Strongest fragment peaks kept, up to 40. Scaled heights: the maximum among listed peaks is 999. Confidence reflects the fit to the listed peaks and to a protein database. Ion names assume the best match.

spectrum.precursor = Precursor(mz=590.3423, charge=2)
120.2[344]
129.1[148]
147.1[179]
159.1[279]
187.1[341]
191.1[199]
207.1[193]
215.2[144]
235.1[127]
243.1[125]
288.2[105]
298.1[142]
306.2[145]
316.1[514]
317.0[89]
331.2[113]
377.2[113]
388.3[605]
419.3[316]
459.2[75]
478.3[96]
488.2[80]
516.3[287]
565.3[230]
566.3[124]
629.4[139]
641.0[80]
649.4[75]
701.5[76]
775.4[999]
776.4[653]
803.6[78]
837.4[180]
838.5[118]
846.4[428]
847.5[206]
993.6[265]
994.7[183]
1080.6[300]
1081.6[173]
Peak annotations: 775.4: y7, 776.4: y7 13C, 388.3: y7^2, 316.1: b3-H2O, 846.4: y8, 120.2: immonium F, 187.1: b2, 1080.6: y10, 159.1: a2, 993.6: y9, 565.3: y5, 847.5: y8 13C, 994.7: y9 13C, 147.1: y1, 1081.6: y10 13C, 129.1: y1-H2O, 306.2: a3, 243.1: y2-NH3, 331.2: y3, 377.2: a4, 478.3: y4
What it could be:
1. VSFAPISFAIK - 99%
Calculated monoisotopic mass: 1178.6699 Da | Precursor mass error: +0.1 ppm | Order not fixed by the main ion series: P5-I6, A9-I10

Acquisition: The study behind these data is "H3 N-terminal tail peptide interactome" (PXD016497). Species: Xenopus laevis. Conditions of this sample: material: egg extract; extract: biotinylated H3.3 N-terminal tail peptide pull-down, streptavidin beads. Peptides were generated by digestion with trypsin. Fragmentation by HCD; spectra measured on Orbitrap Fusion. Expect fragment mass errors of up to 0.5 m/z.